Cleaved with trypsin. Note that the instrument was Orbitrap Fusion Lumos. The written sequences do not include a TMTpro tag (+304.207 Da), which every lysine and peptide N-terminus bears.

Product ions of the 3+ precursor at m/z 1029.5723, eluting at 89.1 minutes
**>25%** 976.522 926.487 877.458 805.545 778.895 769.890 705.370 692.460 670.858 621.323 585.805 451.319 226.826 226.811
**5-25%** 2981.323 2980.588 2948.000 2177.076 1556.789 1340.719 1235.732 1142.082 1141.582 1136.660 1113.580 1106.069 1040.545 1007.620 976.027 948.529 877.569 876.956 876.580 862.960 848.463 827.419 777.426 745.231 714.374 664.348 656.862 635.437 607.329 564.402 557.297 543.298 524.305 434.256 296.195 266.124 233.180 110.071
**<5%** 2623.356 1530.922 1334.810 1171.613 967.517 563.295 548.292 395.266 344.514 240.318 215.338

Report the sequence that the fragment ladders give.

The precursor appears at m/z 1029.5723 with charge 3+; its neutral mass is 3085.695 Da.

With water plus a proton (19.018) as the starting point, the y ladder from the C-terminus reads:
y1 451.319: +432.301 = K(+304.21)
y2 564.402: +113.083 = L/I
y3 635.437: +71.035 = A
y4 692.460: +57.023 = G
y5 805.545: +113.085 = L/I
y6 876.580: +71.035 = A
y7 1007.620: +131.040 = M
y8 1136.660: +129.040 = E
y9 1235.732: +99.072 = V
y10 1334.810: +99.078 = V
y12 1530.922: +196.112 = a mass that would fit P + V
Last y -> MH+ (whole peptide): 1555.78 = a gap, not read here

b ladder (N-terminus first), start = proton (1.007):
b1 434.256: +433.249 = E with the terminal +304.21
b2 563.295: +129.039 = E
b3 664.348: +101.053 = T
b4 777.426: +113.078 = L/I
b5 848.463: +71.037 = A
b6 976.522: +128.059 = Q
b7 1113.580: +137.058 = H
b? 1340.719: +227.139 = a mass that would fit A + R, or L/I + N, or Q + V
b? 1556.789: +216.070 = a mass that would fit D + T, or E + S

What the steps support is EETLAQH[227.139][216.070][196.112]VVEMALGALK; they leave the rest open. Each L may be isoleucine.

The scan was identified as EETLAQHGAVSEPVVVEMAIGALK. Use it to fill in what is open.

227.139 = GAV (calculated 227.127)
216.070 = SE (calculated 216.075)
196.112 = PV (calculated 196.121)
The whole peptide comes to 3085.698 Da, against 3085.695 measured.

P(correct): 0.99
Assignments:
  692.460 y4
  621.323 b9++
  670.858 b10++
  976.522 b6
  778.895 b12++
  585.805 b8++
  451.319 y1
  877.458 b14++ iso1
  769.890 b12-H2O++
  805.545 y5
  705.370 b11-H2O++
  926.487 b15++
  876.956 b14++
  1040.545 b17++
  564.402 y2
  876.580 y6
  976.027 b16++
  635.437 y3
  848.463 b5
  827.419 b13++
  557.297 b7++
  714.374 b11++
  1136.660 y8
  777.426 b4
  1106.069 b18++
  1007.620 y7
  1556.789 b12
  1113.580 b7
  1235.732 y9
  664.348 b3
  948.529 a6
  1340.719 b10
  524.305 int(PVVVE)
  110.071 H immonium
  1141.582 b19++
  434.256 b1
  266.124 int(QH)
  296.195 int(PVV)
  1530.922 y12
  395.266 int(PVVV)
  563.295 b2
  1334.810 y10
  967.517 b16-NH3++
  548.292 b7-H2O++